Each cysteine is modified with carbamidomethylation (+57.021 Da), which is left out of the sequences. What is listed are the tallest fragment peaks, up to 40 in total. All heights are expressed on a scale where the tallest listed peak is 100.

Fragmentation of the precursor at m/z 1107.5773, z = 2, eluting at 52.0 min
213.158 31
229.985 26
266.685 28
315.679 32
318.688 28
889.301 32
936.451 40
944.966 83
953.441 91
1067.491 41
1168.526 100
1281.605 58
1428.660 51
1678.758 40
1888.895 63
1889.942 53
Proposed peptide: LVLPISYFITNPFENW[Dioxidation]TK [0.35]
Marked peaks:
* 1168.53 = y9
* 953.44 = y7
* 944.97 = y15 2+
* 1888.90 = y15
* 1281.61 = y10
* 1428.66 = y11
* 1067.49 = y8
* 1678.76 = y13
* 936.45 = y15-NH3 2+
* 213.16 = b2

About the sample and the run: Taxon: Ferrimicrobium acidiphilum DSM 19497. Experimental condition: strain: DSM 19497; material: cells. Proteins were digested with trypsin. Acquisition details: instrument Orbitrap Fusion, fragmentation HCD.